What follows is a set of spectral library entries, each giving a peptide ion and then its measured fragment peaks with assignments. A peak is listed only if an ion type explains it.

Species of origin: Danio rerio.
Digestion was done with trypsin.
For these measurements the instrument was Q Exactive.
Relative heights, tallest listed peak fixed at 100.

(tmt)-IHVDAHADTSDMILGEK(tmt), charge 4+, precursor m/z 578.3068
104.053:10.80 "imm M"
110.072:59.86 "imm H"
181.109:6.53 "internal AH-CO"
209.104:10.04 "internal AH"
230.170:49.16 "whole tag"
315.259:8.61 "a1"
343.254:16.47 "b1"
347.708:9.17 "b4++"
376.276:44.87 "y1"
395.167:5.20 "internal DAHA"
451.757:28.64 "b6++"
480.314:18.46 "b2"
487.274:21.49 "b7++"
487.306:3.03 "y2-H2O"
505.319:22.39 "y2"
544.789:37.36 "b8++"
562.341:100.00 "y3"
586.308:10.63 "b9-H2O++"
595.313:7.16 "b9++"
675.425:31.74 "y4"
687.338:17.76 "b11-H2O++"
694.409:49.71 "b4"
696.341:51.84 "b11++"
737.451:6.52 "a5"
765.445:48.19 "b5"
818.403:6.51 "b13++"
902.504:9.87 "b6"
Reliability: 99%